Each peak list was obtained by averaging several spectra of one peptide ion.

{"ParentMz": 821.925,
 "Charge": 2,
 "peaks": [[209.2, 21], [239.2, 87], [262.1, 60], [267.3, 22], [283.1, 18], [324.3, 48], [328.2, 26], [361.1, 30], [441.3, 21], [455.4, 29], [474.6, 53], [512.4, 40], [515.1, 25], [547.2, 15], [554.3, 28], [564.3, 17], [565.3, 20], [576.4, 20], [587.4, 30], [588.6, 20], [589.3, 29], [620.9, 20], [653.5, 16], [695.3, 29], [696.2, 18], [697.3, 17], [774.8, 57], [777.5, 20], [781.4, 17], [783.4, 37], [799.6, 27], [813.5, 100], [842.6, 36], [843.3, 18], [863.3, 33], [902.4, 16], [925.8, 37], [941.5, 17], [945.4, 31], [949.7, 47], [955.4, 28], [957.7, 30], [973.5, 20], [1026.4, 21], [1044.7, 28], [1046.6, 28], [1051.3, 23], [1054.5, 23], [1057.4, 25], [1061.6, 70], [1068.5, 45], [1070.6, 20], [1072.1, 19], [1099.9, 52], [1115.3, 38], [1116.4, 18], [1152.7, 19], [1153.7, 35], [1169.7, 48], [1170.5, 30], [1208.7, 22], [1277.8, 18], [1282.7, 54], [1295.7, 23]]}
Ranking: {"GGTDNHLFLVDLVDK": "secure, 99%"}
Chemical formula: C73H115N19O24 | Intensity explained: 29% | Cleavages seen: 8 of 14 | Organism: Escherichia coli | Order taken from the database: G1-H6, D14-K15
Marked peaks: [(262.1, "y2"), (361.1, "y3"), (474.6, "y8++ or y4"), (554.3, "a6"), (564.3, "b6-H2O"), (565.3, "b6-NH3"), (589.3, "y5"), (695.3, "b7"), (842.6, "b8"), (955.4, "b9"), (1054.5, "b10"), (1061.6, "y9"), (1169.7, "b11"), (1170.5, "b11 13C"), (1282.7, "b12"), (1295.7, "y11-NH3")]

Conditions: Sample: Escherichia coli. Fragmentation by HCD. The fragment scans are low resolution (about ±0.5 m/z).